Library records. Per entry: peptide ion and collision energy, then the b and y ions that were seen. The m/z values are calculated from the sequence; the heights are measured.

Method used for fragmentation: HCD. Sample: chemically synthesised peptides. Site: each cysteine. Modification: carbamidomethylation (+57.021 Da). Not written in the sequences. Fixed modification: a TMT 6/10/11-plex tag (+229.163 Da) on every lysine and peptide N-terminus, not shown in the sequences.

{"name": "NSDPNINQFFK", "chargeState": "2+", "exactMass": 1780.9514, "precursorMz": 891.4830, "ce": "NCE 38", "masses": [344.213,376.276,431.245,523.344,546.272,643.325,670.413,757.368,798.471,870.452,912.514,984.495,1025.598,1112.553,1139.641,1236.694,1259.622,1351.721,1438.753], "heights": [17,30,11,19,100,2,13,14,8,8,14,6,3,4,2,23,3,1,1], "ion": ["b1","y1","b2","y2","b3","b4","y3","b5","y4","b6","y5","b7","y6","b8","y7","y8","b9","y9","y10"]}

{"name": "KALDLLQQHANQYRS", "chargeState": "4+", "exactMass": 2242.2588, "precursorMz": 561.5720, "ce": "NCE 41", "masses": [262.151,294.218,329.736,386.278,425.214,438.210,443.792,500.334,553.273,556.876,587.428,620.905,667.316,684.934,738.353,875.412,886.576,999.660,1003.470,1112.744], "heights": [2,3,4,4,2,2,100,39,3,19,1,10,9,3,14,5,3,2,1,1], "ion": ["y2","b1^2","b2^2","b3^2","y3","y7^2","b4^2","b5^2","y4","b6^2","b1","b7^2","y5","b8^2","y6","y7","b4","b5","y8","b6"]}

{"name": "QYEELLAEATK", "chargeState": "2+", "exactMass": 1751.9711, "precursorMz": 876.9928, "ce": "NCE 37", "masses": [358.229,376.276,477.323,521.292,548.361,650.335,677.403,748.440,779.377,861.524,892.461,974.608,1005.545,1076.583,1103.651,1205.625,1232.694,1276.662,1377.710,1395.757], "heights": [85,61,41,35,57,50,35,64,100,36,87,22,61,36,17,30,11,11,7,20], "ion": ["b1","y1","y2","b2","y3","b3","y4","y5","b4","y6","b5","y7","b6","b7","y8","b8","y9","b9","b10","y10"]}

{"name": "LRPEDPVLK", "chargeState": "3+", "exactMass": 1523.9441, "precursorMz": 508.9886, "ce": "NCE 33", "masses": [343.254,363.229,376.276,420.742,469.269,489.360,518.803,575.345,588.428,685.481,840.478], "heights": [2,4,7,100,1,8,2,1,1,35,2], "ion": ["b1","b4^2","y1","b5^2","b6^2","y2","b7^2","b8^2","y3","y4","b5"]}

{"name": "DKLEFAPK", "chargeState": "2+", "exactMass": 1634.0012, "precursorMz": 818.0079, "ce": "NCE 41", "masses": [345.197,376.276,472.794,473.328,544.366,546.329,581.847,645.913,691.434,702.455,815.539,820.477,944.582,1091.650,1162.687], "heights": [14,20,9,100,19,10,7,23,11,23,19,7,48,40,27], "ion": ["b1","y1","b4^2","y2","y3","b5^2","b6^2","y7^2","y4","b2","b3","y5","b4","b5","b6"]}

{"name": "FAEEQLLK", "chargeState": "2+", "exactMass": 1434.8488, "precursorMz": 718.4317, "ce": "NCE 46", "masses": [376.276,377.239,448.276,489.360,577.318,602.444,706.361,730.502,834.419,859.545,947.504,988.588,1059.625,1060.588], "heights": [70,100,61,37,80,15,75,6,61,3,9,1,2,2], "ion": ["y1","b1","b2","y2","b3","y3","b4","y4","b5","y5","b6","y6","y7","b7"]}

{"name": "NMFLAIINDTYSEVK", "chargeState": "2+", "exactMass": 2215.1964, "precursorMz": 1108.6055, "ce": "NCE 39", "masses": [344.213,376.276,475.254,475.344,604.387,622.322,691.419,735.406,806.443,854.482,919.527,955.530,1032.611,1070.557,1146.654,1184.600,1261.681,1297.684,1362.729,1410.768,1481.805,1594.889], "heights": [88,100,86,51,17,95,27,65,86,10,38,18,10,6,3,12,5,11,1,3,3,1], "ion": ["b1","y1","b2","y2","y3","b3","y4","b4","b5","y5","b6","y6","b7","y7","b8","y8","b9","y9","b10","y10","y11","y12"]}

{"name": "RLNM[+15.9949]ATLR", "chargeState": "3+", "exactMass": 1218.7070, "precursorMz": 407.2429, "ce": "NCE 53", "masses": [175.119,193.639,250.181,288.203,307.203,386.271,389.251,460.288,499.355,613.398], "heights": [100,47,4,38,23,7,18,13,4,3], "ion": ["y1","b1^2","b2^2","y2","b3^2","b1","y3","y4","b2","b3"]}

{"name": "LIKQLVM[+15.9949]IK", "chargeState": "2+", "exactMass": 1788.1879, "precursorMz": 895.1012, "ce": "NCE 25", "masses": [343.254,376.276,456.338,489.360,636.395,667.436,707.467,723.978,735.464,813.596,848.548,941.655,976.606,1054.739,1153.807,1333.864,1413.927,1446.948], "heights": [40,100,31,19,37,21,38,39,18,35,22,24,24,32,46,29,40,15], "ion": ["b1","y1","b2","y2","y3","y7^2","b8^2","y8^2","y4","b3","y5","b4","y6","b5","b6","y7","b8","y8"]}

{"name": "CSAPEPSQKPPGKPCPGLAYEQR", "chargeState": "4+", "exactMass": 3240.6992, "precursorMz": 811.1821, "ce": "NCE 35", "masses": [175.119,303.178,390.201,477.233,548.270,666.321,684.722,719.407,722.387,770.417,774.365,802.924,821.775,823.454,836.426,851.451,859.469,866.469,883.148,898.819,899.977,933.479,937.503,958.450,980.517,1086.509,1190.562,1234.678,1443.767,1798.947], "heights": [67,75,33,33,83,17,25,8,75,17,100,17,8,42,8,33,17,8,17,8,100,58,8,17,25,17,100,8,8,17], "ion": ["y1","y2","b1","b2","b3","y5","b13^3","y15^3","b9^2","b15^3","b5","y12^2","b17^3","y18^3","y7","y13^2","b18^3","y19^3","b19^3","y20^3","y14^2","y8","b20^3","b7","b21^3","b8","y10","y18^2","b9","y14"]}

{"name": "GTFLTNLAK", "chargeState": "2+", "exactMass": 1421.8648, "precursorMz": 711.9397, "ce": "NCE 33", "masses": [287.192,376.276,388.239,447.313,535.308,560.397,648.392,674.440,749.440,775.488,863.482,888.572,976.567,1035.640,1047.604,1136.688], "heights": [31,100,47,77,59,32,60,45,28,60,34,22,29,15,25,8], "ion": ["b1","y1","b2","y2","b3","y3","b4","y4","b5","y5","b6","y6","b7","y7","b8","y8"]}

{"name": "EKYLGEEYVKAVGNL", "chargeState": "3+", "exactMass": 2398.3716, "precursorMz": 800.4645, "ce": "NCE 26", "masses": [303.166,440.271,496.813,525.323,589.845,654.366,735.898,785.432,830.530,929.598,964.061,999.579,1049.114,1092.661], "heights": [9,19,25,12,59,100,41,78,37,12,25,25,16,22], "ion": ["y3","b3^2","b4^2","b5^2","b6^2","b7^2","b8^2","b9^2","y6","y7","b10^2","b11^2","b12^2","y8"]}

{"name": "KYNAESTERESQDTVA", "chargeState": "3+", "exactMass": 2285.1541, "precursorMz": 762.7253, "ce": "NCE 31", "masses": [189.123,294.218,375.749,432.771,468.289,532.811,576.327,626.851,691.372,769.422,833.944,877.460,905.432,941.489,999.002,1049.526,1222.555], "heights": [59,18,24,53,35,88,29,12,53,12,12,6,6,12,53,100,12], "ion": ["y2","b1^2","b2^2","b3^2","b4^2","b5^2","b6^2","b7^2","b8^2","b9^2","b10^2","b11^2","y8","b12^2","b13^2","b14^2","y11"]}